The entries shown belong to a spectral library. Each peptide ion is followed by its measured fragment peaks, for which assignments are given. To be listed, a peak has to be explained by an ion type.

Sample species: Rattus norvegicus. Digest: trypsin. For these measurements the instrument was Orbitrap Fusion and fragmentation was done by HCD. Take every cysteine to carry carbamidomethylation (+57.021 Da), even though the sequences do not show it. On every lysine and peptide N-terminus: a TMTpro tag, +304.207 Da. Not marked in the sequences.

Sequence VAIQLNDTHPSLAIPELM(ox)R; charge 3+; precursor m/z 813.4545
peak 167.082 3 [internal PS-H2O]
peak 175.119 14 [y1]
peak 185.093 5 [internal PS]
peak 211.119 6 [internal TH-CO]
peak 227.103 9 [internal PE]
peak 230.078 3 [internal ND]
peak 235.119 9 [internal HP]
peak 239.114 8 [internal TH]
peak 242.150 4 [internal IQ]
peak 280.166 4 [internal PSL-H2O]
peak 298.177 7 [internal PSL]
peak 305.215 11 [cleaved tag]
peak 313.188 3 [internal AIQ]
peak 340.187 7 [internal IPE]
peak 343.162 4 [internal LND]
peak 369.214 18 [internal PSLA]
peak 371.241 11 [y3-CH4SO]
peak 376.289 9 [a1]
peak 404.284 28 [b1]
peak 475.321 45 [b2]
peak 482.298 4 [internal PSLAI]
peak 560.411 5 [a3]
peak 588.406 39 [b3]
peak 597.338 25 [y5-CH4SO]
peak 639.862 3 [b9-H2O++]
peak 648.867 3 [b9++]
peak 661.336 7 [y5]
peak 688.469 3 [a4]
peak 710.421 8 [y6-CH4SO]
peak 716.464 37 [b4]
peak 740.909 3 [b11++]
peak 781.458 13 [y7-CH4SO]
peak 829.548 11 [b5]
peak 832.970 3 [b13++]
peak 845.456 3 [y7]
peak 894.543 7 [y8-CH4SO]
peak 943.592 5 [b6]
peak 981.576 12 [y9-CH4SO]
peak 1058.619 14 [b7]
peak 1078.628 100 [y10-CH4SO]
peak 1141.659 6 [b8-H2O]
peak 1142.624 9 [y10]
peak 1159.666 6 [b8]
peak 1215.686 5 [y11-CH4SO]
peak 1316.735 4 [y12-CH4SO]
Posterior probability: 98%

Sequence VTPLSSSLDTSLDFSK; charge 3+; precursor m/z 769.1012
peak 120.081 22 [immonium F]
peak 157.061 7 [internal SS-H2O]
peak 171.077 9 [internal TS-H2O]
peak 173.129 18 [internal LS-CO]
peak 175.072 5 [internal SS]
peak 183.150 7 [internal PL-CO]
peak 189.087 7 [internal TS]
peak 201.124 16 [internal LS]
peak 211.145 8 [internal PL]
peak 217.082 9 [internal DT]
peak 229.119 9 [internal LD]
peak 280.166 7 [internal PLS-H2O]
peak 298.177 7 [internal PLS]
peak 305.215 20 [cleaved tag]
peak 316.151 14 [internal SLD]
peak 376.289 12 [a1]
peak 404.284 46 [b1]
peak 451.321 66 [y1]
peak 487.321 19 [b2-H2O]
peak 505.332 100 [b2]
peak 538.353 55 [y2]
peak 685.422 30 [y3]
peak 687.474 11 [a4]
peak 715.469 56 [b4]
peak 784.490 9 [b5-H2O]
peak 800.449 26 [y4]
peak 802.501 19 [b5]
peak 871.523 10 [b6-H2O]
peak 889.533 9 [b6]
peak 913.534 5 [y5]
peak 958.556 23 [b7-H2O]
peak 976.567 13 [b7]
Posterior probability: 99%